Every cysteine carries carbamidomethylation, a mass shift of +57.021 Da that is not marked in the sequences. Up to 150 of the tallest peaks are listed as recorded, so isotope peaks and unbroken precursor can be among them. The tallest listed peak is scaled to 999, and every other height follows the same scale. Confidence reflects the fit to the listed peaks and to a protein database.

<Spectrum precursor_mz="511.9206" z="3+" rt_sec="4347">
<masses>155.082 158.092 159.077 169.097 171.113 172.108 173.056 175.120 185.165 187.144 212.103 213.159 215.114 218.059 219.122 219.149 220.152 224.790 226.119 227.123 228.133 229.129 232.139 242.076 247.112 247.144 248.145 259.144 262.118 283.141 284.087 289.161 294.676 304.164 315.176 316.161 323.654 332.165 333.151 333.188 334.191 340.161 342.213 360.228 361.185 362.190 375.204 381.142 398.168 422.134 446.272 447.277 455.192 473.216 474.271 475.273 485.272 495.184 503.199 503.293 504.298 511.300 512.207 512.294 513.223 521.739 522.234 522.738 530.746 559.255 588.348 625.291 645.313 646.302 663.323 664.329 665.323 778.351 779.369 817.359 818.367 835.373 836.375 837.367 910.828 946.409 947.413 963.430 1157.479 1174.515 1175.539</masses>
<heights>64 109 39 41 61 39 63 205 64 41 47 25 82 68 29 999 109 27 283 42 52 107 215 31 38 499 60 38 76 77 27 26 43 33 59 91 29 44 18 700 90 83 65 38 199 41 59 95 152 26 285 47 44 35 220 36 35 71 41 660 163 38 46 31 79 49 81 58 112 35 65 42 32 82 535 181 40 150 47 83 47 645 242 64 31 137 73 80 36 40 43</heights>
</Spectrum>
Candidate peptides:
#1 FVIGGPQGDCGLTGR: very high, 99%
Mass error: -0.4 ppm | Share of listed intensity explained: 82% | Backbone bonds with an ion: 13 of 14 | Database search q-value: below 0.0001 | Source protein: S-adenosylmethionine synthase (metK, Q1LS34) | Location: 233-247 | Species: Cupriavidus metallidurans | Residues the ladder does not order: F1-V2
Interpreted peaks:
219.149  a2
333.188  y3
503.293  y5
835.373  y8
663.323  y6
247.144  b2
446.272  y4
226.119  internal-PQ
836.375  y8 isotope
474.271  b5
232.139  y2
175.120  y1
664.329  y6 isotope
504.298  y5 isotope
398.168  internal-PQGD
778.351  y7
946.409  y9-NH3
530.746  y10 2+
158.092  y1-NH3
220.152  a2 isotope
316.161  y3-NH3
334.191  y3 isotope
817.359  y8-H2O
340.161  internal-GGPQ
215.114  y2-NH3
646.302  y6-NH3
522.234  y10-NH3 2+
963.430  y9
283.141  internal-GPQ
947.413  y9-NH3 isotope
218.059  internal-CG
342.213  b3-H2O
155.082  internal-GP
185.165  internal-VI-CO
173.056  internal-GD
171.113  internal-IG
248.145  b2 isotope
315.176  y3-H2O
522.738  y10-NH3 2+ isotope
228.133  internal-IGG
521.739  y10-H2O 2+
818.367  y8-H2O isotope
447.277  y4 isotope
212.103  internal-GGP
332.165  y6 2+
227.123  internal-PQ isotope
159.077  internal-TG
360.228  b3
475.273  b5 isotope
473.216  y9-H2O 2+
559.255  y11 2+
645.313  y6-H2O
323.654  y6-NH3 2+
213.159  internal-VI

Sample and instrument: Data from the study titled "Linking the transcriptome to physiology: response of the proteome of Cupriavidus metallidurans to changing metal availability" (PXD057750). Origin (species): Cupriavidus metallidurans CH34. Digestion of the proteins employed trypsin. Setup: Orbitrap Exploris 480, HCD.